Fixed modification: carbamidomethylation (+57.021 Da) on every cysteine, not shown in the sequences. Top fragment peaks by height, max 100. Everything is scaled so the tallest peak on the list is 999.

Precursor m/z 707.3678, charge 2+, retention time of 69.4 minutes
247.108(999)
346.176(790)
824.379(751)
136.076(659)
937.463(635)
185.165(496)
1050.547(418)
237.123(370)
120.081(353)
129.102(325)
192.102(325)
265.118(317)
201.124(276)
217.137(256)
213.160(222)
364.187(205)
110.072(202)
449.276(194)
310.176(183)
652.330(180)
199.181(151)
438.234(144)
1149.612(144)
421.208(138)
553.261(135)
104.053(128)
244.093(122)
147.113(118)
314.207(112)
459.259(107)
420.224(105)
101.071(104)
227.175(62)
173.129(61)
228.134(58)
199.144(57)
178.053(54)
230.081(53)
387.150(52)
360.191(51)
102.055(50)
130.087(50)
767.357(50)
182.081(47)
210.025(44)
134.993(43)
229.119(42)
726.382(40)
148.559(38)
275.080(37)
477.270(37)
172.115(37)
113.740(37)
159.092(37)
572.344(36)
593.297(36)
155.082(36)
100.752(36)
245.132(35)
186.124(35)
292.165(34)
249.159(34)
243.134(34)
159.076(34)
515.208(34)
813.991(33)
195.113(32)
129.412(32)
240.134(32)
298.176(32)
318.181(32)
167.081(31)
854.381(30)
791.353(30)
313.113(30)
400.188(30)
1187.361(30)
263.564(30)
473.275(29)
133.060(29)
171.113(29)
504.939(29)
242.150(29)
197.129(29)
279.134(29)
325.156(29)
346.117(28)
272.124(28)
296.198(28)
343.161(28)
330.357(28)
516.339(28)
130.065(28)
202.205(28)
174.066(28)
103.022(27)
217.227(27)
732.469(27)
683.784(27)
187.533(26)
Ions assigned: y1 +K at 147.113 | y2 +Y at 310.176 | y3 +Q at 438.234 | y4 +D at 553.261 | y5 +V at 652.330 | y6 +D at 767.357 | y7 +G at 824.379 | y8 +L at 937.463 | y9 +I at 1050.547 | y10 +V at 1149.612 | b2 +YT at 265.118 | b3 +V at 364.187 | b4 +I at 477.270 | y1-H2O at 129.102 | y1-NH3 at 130.087 | y2-H2O at 292.165 | y3-H2O at 420.224 | y3-NH3 at 421.208 | b2-H2O at 247.108 | b3-H2O at 346.176 | b4-H2O at 459.259 | b5-H2O at 572.344 | a2 at 237.123 | a4 at 449.276 | internal-LG at 171.113 | internal-TV-CO at 173.129 | internal-VI-CO at 185.165 | internal-IL-CO at 199.181 | internal-TV at 201.124 | internal-VI at 213.160 | internal-IL at 227.175 | internal-DQ at 244.093 | internal-GDV at 272.124 | internal-TVI-H2O at 296.198 | internal-TVI at 314.207 | internal-VDQ at 343.161 | internal-GDVD at 387.150 | Q immonium at 101.071 | Y immonium at 136.076
Hits:
1. YTVILGDVDQYK (confidence 0.99)
PTMs: none; Molecular formula: C65H100N14O21; Monoisotopic mass: 1412.7187 Da; Matched intensity: 73%; Bond coverage: 10 of 11; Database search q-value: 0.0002; Precursor neutral mass: 1412.721 Da; Order not fixed by the main ion series: Y1-T2

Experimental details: The digestion used trypsin. The experiment used Q Exactive as its mass spectrometer.